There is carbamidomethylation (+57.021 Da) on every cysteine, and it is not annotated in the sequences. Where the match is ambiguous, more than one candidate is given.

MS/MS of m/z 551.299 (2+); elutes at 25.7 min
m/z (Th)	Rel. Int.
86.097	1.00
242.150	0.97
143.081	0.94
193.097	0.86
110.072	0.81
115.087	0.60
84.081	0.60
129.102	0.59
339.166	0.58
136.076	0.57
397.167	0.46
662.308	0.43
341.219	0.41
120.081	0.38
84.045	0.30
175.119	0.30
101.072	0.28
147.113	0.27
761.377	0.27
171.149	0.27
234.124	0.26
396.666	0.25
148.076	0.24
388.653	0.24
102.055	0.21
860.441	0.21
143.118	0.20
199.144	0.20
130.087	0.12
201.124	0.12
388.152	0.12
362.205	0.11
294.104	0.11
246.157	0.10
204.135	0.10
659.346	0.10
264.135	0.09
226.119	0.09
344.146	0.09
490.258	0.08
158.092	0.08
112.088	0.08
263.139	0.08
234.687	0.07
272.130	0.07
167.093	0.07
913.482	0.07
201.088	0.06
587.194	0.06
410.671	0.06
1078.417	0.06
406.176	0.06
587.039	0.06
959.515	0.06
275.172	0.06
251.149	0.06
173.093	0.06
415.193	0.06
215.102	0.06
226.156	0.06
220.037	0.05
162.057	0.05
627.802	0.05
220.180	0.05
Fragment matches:
242.15: b2+
143.08: b1+
115.09: a1+
84.08: imm. K-NH3
129.10: y1-H2O+
662.31: y7+
341.22: b3+
84.05: imm. Q-NH3
101.07: imm. Q
147.11: y1+
761.38: y8+
860.44: y9+
130.09: y1-NH3+
362.21: y4+
204.14: y2+
490.26: y5+
959.52: y10+
275.17: y3+
Suggested sequence: (carb)-VVVVGDQSAGK [0.99]
PTMs: carbamylation on the N-terminus | Chemical formula: C46H80N14O17 | Theoretical neutral mass: 1100.5826 Da | Share of listed intensity explained: 41% | Measured neutral mass: 1100.583 Da

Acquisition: Taxonomy: Homo sapiens. The peptides come from proteins digested with trypsin. Spectra were acquired by HCD fragmentation.